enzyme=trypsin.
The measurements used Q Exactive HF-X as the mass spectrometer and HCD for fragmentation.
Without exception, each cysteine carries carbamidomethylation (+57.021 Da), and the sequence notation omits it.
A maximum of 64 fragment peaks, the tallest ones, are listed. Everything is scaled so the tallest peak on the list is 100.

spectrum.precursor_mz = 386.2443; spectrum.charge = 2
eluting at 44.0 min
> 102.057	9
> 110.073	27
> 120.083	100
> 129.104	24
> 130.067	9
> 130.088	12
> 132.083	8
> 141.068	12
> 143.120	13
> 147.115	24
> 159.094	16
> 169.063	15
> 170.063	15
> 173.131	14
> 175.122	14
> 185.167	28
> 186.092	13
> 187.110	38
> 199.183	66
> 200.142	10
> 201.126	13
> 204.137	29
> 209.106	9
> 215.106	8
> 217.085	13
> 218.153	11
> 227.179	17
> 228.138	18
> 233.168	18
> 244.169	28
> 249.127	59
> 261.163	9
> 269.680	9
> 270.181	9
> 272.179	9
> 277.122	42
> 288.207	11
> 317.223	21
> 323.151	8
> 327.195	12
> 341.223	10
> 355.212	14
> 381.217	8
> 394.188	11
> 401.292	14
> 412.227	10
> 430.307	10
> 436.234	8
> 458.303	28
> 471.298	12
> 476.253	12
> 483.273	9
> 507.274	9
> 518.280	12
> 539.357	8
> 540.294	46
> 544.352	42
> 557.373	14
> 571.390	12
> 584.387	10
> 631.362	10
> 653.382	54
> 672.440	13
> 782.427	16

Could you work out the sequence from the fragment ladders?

The neutral mass calculated from the precursor m/z 386.2443 and charge 2+ is 770.474 Da.

y series, C-terminal residue first, counted from water plus a proton (19.018):
y1 147.115: +128.097 = K
y2 204.137: +57.022 = G
y3 317.223: +113.086 = L/I
y4 430.307: +113.084 = L/I
y5 544.352: +114.045 = N
Final y -> MH+: 227.13 = a gap that could be A + R, or L/I + N, or Q + V

These singly charged ions give only part of the sequence: [227.13]NLLGK. Read L as L or I.

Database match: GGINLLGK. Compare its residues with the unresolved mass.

Gap 227.13 -> GGI (227.127)
Peptide mass: 770.465 Da (calculated).

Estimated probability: 99%
Peak labels: 129.10 y1-H2O | 130.09 y1-NH3 | 147.12 y1 | 187.11 y2-NH3 | 200.14 a3 | 204.14 y2 | 228.14 b3 | 317.22 y3 | 430.31 y4 | 544.35 y5
Looks chimeric with: IIFELGGAHAK, 3+, precursor 385.89. Ions: 218.15 y2 | 227.18 b2 | 355.21 y3 | 483.27 y5 | 540.29 y6 | 653.38 y7 | 782.43 y8